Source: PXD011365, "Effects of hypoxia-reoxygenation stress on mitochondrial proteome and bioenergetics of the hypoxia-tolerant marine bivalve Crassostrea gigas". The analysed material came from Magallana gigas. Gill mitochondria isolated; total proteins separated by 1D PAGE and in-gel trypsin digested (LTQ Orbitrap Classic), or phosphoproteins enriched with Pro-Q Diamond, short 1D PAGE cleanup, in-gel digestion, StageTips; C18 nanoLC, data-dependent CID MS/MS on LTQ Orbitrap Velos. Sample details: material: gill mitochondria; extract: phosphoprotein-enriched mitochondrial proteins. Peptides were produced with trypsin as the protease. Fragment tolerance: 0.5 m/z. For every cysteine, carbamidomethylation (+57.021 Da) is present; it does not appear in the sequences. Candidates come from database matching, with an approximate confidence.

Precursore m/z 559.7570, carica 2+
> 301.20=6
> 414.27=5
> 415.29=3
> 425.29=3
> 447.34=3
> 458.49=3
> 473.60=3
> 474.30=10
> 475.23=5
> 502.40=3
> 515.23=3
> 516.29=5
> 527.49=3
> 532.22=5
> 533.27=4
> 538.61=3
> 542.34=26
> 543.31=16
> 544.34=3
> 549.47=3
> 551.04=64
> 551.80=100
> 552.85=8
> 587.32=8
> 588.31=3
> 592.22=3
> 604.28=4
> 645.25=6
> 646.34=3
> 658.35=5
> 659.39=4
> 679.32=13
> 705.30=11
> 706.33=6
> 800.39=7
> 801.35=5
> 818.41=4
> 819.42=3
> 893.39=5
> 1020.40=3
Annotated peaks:
  474.30 y4
  587.32 y5 +L
  658.35 y6 +A
  502.40 y9++ +SEE
  532.22 b5
  645.25 b6 +L
  551.04 parent-H2O++
  588.31 y5 isotope
  646.34 b6 isotope
Best candidate: DSEEALNNAR - 99%
Mods: none
Formula: C43H71N15O20
Theoretical neutral mass: 1117.5000 Da
Mass error: -0.5 ppm
Bond coverage: 4 of 9
Order not fixed by the main ion series: S2-E4, N7-R10